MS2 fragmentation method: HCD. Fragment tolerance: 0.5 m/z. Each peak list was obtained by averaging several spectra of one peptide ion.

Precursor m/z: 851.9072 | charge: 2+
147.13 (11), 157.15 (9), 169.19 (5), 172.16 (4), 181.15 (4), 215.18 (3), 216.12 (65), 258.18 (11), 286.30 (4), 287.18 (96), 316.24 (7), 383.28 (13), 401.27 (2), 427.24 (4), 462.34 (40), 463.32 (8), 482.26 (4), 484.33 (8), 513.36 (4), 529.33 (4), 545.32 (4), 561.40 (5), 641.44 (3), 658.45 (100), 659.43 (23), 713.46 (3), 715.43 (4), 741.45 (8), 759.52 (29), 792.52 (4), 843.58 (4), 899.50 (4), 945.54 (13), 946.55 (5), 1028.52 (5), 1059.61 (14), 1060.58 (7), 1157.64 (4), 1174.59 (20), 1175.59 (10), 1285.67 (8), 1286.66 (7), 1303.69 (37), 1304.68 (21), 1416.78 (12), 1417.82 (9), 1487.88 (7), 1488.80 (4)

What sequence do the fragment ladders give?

The 2+ precursor ion, m/z 851.9072, has neutral mass 1701.800 Da.

y ions, from the C-terminus, starting at water plus a proton (19.018):
y1 147.13: +128.11 = K/Q
y3 462.34: +315.21 = a gap, perhaps E + W
y4 561.40: +99.06 = V
y5 658.45: +97.05 = P
y6 759.52: +101.07 = T
y7 945.54: +186.02 = W
y8 1059.61: +114.07 = N
y9 1174.59: +114.98 = D
y10 1303.69: +129.10 = E
y11 1416.78: +113.09 = L/I
y12 1487.88: +71.10 = A
What remains between the final y ion and the whole peptide (MH+)? 214.93 = a gap, perhaps K/Q + S, or N + T

b series | from N-terminus | start H+ (1.007):
b2 216.12: +215.11 = a gap, perhaps K/Q + S, or N + T
b3 287.18: +71.06 = A
b5 529.33: +242.15 = a gap, perhaps E + L/I, or K/Q + N

These steps get as far as [215.11]ALEDNWTPV[315.21](K/Q), leaving the gaps open. Any L could be I.

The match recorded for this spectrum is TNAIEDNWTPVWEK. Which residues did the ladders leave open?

The gap of 215.11 is TN, calculated 215.091.
The gap of 315.21 is WE, calculated 315.122.
Total: 1701.800 Da calculated, 1701.800 Da from the precursor.

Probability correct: 99%
Fragment matches: 147.13 = y1 | 462.34 = y3 | 561.40 = y4 | 658.45 = y5 | 759.52 = y6 | 945.54 = y7 | 1059.61 = y8 | 1174.59 = y9 | 1303.69 = y10 | 1416.78 = y11 | 1487.88 = y12 | 216.12 = b2 | 287.18 = b3 | 529.33 = b5 | 258.18 = y2-H2O | 641.44 = y5-NH3 | 1157.64 = y9-NH3 | 1285.67 = y10-H2O | 792.52 = y13-H2O++ | 383.28 = b4-NH3 | 1028.52 = b9-NH3 | 463.32 = y3 iso1 | 659.43 = y5 iso1 | 946.55 = y7 iso1 | 1060.58 = y8 iso1 | 1175.59 = y9 iso1 | 1304.68 = y10 iso1 | 1417.82 = y11 iso1 | 1488.80 = y12 iso1